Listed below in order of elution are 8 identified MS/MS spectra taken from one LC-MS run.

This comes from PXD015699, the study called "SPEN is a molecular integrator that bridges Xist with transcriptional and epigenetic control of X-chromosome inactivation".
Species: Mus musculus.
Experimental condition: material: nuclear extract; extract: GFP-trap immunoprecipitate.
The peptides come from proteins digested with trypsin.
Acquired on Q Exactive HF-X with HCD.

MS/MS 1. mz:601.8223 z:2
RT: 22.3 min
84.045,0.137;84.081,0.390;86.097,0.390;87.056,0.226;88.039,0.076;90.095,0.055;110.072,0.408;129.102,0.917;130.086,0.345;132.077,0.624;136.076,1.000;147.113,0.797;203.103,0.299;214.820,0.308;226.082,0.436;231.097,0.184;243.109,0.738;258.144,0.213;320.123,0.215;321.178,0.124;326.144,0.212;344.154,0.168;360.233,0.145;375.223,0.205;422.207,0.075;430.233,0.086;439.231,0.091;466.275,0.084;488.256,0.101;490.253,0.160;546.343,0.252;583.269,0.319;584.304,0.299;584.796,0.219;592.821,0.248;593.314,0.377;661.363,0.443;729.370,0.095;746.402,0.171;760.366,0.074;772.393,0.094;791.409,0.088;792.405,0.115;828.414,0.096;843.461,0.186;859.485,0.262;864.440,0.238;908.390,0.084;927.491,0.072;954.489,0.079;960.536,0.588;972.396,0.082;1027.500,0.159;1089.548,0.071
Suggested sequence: NQTLQKDVEK, very high
Monoisotopic mass: 1201.6303 Da | Precursor error: -0.2 ppm | Order taken from the database: N1-Q2, Q5-K6
Interpreted peaks: 129.102 [y1-H2O]; 147.113 [y1]; 243.109 [b2]; 960.536 [y8]; 226.082 [b2-NH3]; 86.097 [immonium L/I]; 84.081 [immonium K-NH3]; 593.314 [prec-NH3 2+]; 130.086 [y1-NH3]; 859.485 [y7]; 592.821 [prec-H2O 2+]; 87.056 [a1]; 258.144 [y2-H2O]; 326.144 [b3-H2O]; 375.223 [y3]; 746.402 [y6]; 344.154 [b3]; 490.253 [y4]; 84.045 [immonium E-H2O]; 828.414 [b7]; 729.370 [y6-NH3]; 439.231 [b4-H2O]; 88.039 [immonium D]; 927.491 [b8]

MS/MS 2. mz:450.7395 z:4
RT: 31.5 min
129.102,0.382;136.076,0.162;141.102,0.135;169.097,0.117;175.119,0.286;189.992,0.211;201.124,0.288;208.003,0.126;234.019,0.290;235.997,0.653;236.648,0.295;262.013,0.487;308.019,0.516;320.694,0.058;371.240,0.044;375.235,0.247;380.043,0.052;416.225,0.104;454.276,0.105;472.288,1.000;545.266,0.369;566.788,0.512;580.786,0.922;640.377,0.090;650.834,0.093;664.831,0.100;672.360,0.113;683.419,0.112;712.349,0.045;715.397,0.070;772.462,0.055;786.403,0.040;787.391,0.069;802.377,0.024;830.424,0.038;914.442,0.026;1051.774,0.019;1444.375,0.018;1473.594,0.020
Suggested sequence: SDDRRSTLTGAPAPTVR, high
Monoisotopic mass: 1798.9286 Da | Precursor error: +0.2 ppm | Order taken from the database: S1-G10, P12-A13, T15-V16
Interpreted peaks: 472.288 [y4]; 580.786 [b11 2+]; 545.266 [b10 2+]; 236.648 [y4 2+]; 201.124 [int(TV)]; 175.119 [y1]; 375.235 [y3]; 141.102 [int(AP-CO)]; 169.097 [int(AP)]; 454.276 [y4-H2O]; 664.831 [b13 2+]; 640.377 [y6]; 320.694 [y6 2+]

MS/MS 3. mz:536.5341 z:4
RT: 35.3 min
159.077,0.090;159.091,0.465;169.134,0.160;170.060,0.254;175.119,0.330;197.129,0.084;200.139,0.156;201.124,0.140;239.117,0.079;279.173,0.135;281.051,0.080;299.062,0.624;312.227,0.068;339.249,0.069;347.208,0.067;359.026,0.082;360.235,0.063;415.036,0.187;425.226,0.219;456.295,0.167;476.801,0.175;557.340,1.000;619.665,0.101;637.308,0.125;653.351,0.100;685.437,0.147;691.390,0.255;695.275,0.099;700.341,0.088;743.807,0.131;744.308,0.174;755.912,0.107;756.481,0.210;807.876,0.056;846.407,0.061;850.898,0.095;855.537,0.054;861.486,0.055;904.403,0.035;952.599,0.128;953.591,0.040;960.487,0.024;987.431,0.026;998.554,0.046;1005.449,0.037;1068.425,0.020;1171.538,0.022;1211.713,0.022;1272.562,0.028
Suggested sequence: WTGETNDKSTAPVAKPLATR, high
Monoisotopic mass: 2142.1069 Da | Precursor error: +0.2 ppm | Order taken from the database: W1-K8, S9-A11, P16-L17, A18-T19
Interpreted peaks: 557.340 [y5]; 159.091 [immonium W]; 175.119 [y1]; 756.481 [y7]; 476.801 [y9 2+]; 685.437 [y6]; 279.173 [y5 2+]; 952.599 [y9]; 347.208 [y3]; 855.537 [y8]; 1211.713 [y12]

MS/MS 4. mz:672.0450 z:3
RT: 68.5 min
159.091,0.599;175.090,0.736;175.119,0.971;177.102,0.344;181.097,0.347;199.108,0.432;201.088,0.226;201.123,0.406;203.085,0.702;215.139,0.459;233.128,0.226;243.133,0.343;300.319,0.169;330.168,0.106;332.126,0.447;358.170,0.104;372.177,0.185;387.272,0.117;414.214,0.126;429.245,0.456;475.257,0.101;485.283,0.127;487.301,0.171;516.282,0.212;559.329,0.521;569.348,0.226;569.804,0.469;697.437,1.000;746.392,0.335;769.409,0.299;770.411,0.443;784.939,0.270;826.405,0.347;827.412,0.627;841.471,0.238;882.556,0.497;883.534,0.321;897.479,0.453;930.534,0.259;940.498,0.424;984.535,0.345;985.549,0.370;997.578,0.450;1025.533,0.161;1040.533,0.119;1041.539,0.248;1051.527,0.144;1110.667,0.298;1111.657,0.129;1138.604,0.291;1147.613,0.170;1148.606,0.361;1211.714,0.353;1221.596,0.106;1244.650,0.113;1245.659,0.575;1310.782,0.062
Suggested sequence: RDLALVNDQLLGFVRER, high
Monoisotopic mass: 2013.1120 Da | Precursor error: +0.6 ppm | Order taken from the database: R1-L5, V6-D8, L11-F13, V14-E16
Interpreted peaks: 175.119 [y1]; 559.329 [y4]; 569.804 [b10 2+]; 897.479 [b8]; 746.392 [y6-NH3]; 769.409 [b14-NH3 2+]; 1138.604 [b10]; 569.348 [b5]; 1025.533 [b9]

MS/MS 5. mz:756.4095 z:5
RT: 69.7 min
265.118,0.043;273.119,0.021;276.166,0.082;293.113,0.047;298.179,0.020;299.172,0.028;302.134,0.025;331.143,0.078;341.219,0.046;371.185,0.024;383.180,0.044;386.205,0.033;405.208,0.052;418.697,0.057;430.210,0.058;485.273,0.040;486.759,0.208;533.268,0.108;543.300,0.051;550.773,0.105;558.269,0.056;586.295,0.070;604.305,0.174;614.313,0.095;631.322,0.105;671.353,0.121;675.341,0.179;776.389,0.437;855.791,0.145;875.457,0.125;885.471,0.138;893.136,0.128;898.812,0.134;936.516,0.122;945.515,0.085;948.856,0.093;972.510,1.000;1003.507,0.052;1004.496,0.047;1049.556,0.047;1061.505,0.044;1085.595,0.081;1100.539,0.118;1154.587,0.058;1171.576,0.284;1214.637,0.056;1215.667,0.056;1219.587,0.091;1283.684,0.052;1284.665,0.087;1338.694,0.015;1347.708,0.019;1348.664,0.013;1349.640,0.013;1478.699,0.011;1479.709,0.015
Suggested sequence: LQEQEHAVLDSVELHLRVPLEKEIPVTAAQETR, high
Monoisotopic mass: 3777.0061 Da | Precursor error: +1.3 ppm | Order taken from the database: L1-H6, V8-E13, L14-K22, T32-R33
Interpreted peaks: 972.510 [y9]; 776.389 [y7]; 486.759 [y9 2+]; 675.341 [y6]; 604.305 [y5]; 875.457 [y8]; 533.268 [y4]; 276.166 [y2]; 1085.595 [y10]; 586.295 [y5-H2O]; 418.697 [b7 2+]; 1214.637 [y11]; 405.208 [y3]; 543.300 [y10 2+]; 383.180 [b6 2+]; 302.134 [int(DSV)]; 1338.694 [b23-NH3 2+]; 1479.709 [b13 isotope]; 1478.699 [b13]

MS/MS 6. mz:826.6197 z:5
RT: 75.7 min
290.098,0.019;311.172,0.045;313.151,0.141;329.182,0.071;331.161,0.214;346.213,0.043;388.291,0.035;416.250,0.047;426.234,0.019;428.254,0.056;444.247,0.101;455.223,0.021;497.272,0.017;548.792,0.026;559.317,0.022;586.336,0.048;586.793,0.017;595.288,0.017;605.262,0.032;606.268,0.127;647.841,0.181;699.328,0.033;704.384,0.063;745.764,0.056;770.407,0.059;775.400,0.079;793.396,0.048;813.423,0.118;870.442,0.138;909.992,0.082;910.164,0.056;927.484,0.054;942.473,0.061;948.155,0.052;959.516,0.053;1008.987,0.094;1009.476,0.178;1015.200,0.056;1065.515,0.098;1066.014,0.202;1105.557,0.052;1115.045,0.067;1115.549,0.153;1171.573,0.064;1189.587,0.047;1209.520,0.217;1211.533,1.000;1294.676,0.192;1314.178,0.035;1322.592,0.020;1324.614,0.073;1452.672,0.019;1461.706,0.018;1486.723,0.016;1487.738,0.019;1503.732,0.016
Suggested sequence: LSQVSDSVSGQTVVDPKGYLTDLNSMIPTHGGDINDIKK, high
Monoisotopic mass: 4128.0685 Da | Precursor error: -1.5 ppm | Order taken from the database: L1-Q3, S5-D15, P16-L23, S25-M26, P28-T29, G31-I34, N35-D36, I37-K39
Interpreted peaks: 331.161 [int(SVSG)]; 1294.676 [y12]; 647.841 [y12 2+]; 870.442 [y16 2+]; 813.423 [y15 2+]; 329.182 [b3]; 1171.573 [b34 3+]; 704.384 [y13 2+]; 428.254 [b4]; 959.516 [y9]; 311.172 [b3-H2O]; 388.291 [y3]; 1314.178 [y24 2+]; 699.328 [b7-H2O]; 548.792 [y10 2+]; 290.098 [int(SDS)]; 497.272 [b5-H2O]

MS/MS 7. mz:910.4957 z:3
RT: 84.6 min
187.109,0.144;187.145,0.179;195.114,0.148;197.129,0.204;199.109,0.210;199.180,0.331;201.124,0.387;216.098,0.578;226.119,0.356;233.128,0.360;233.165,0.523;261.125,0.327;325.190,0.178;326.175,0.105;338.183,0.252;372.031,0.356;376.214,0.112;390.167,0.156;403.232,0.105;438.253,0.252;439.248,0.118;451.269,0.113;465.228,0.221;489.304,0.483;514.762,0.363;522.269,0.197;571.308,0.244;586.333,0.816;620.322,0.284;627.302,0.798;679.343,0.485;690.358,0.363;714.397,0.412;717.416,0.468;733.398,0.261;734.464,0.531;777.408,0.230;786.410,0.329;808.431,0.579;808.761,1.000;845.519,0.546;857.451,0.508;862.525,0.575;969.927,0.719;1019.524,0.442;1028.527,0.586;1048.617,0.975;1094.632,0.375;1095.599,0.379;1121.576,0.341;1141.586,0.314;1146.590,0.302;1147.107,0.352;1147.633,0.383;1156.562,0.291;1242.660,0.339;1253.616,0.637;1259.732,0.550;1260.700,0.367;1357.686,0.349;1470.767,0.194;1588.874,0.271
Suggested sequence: KTAHSFEQVLTDITEAIKLDSGVVK, high
Monoisotopic mass: 2728.4647 Da | Precursor error: +0.2 ppm | Order taken from the database: K1-H4, S5-Q8, E15-I17, L19-D20, S21-K25
Interpreted peaks: 586.333 [y6-H2O]; 1028.527 [b9]; 1259.732 [y12]; 845.519 [y8]; 679.343 [b12 2+]; 489.304 [y5]; 717.416 [y7]; 514.762 [b9 2+]; 1357.686 [b12]; 1242.660 [b11]; 786.410 [b14 2+]; 1141.586 [b10]; 1588.874 [y15]; 438.253 [b4]; 571.308 [b10 2+]; 777.408 [b14-H2O 2+]; 465.228 [b8 2+]; 1470.767 [b13]

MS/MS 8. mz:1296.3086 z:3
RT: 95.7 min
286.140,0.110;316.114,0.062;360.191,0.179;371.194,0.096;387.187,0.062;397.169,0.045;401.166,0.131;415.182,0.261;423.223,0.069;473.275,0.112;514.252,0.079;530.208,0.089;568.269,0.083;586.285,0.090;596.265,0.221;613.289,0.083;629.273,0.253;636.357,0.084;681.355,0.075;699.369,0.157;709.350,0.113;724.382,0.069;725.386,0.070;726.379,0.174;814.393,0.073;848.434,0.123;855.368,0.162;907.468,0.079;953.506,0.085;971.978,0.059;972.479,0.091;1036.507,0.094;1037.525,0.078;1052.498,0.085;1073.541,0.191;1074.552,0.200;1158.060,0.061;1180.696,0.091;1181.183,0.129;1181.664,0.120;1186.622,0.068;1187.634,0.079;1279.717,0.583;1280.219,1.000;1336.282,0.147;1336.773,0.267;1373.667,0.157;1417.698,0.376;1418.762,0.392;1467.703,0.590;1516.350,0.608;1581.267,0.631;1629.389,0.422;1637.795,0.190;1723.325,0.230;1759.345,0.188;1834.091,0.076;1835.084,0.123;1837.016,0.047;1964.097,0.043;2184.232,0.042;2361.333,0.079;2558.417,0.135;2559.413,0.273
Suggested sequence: AGIEAGNINITSGEVFEIEEHISERQAEVLAEFER, high
Monoisotopic mass: 3885.9021 Da | Precursor error: +0.5 ppm | Order taken from the database: A1-E4, G6-N7, N9-I10, T11-S12, G13-I18, H21-R35
Interpreted peaks: 1581.267 [y27 2+]; 1467.703 [y25 2+]; 1723.325 [y30 2+]; 596.265 [b7-NH3]; 1637.795 [y28 2+]; 726.379 [b8]; 1373.667 [y23 2+]; 709.350 [b8-NH3]; 371.194 [b4]; 1036.507 [y17 2+]; 972.479 [y16 2+ isotope]; 953.506 [b10]; 613.289 [b7]; 907.468 [y15 2+]; 1037.525 [b11-NH3]; 423.223 [y7-H2O 2+]; 971.978 [y16 2+]
Looks chimeric with: VEGEVDPEPVYIPTPSVIEPIKPLVLPQPDLSSTTK [z=3] - 286.140 [b3]; 415.182 [b4]; 514.252 [b5]; 629.273 [b6]; 636.357 [y6]; 848.434 [y8]; 855.368 [b8]; 1073.541 [y10]; 1186.622 [y11]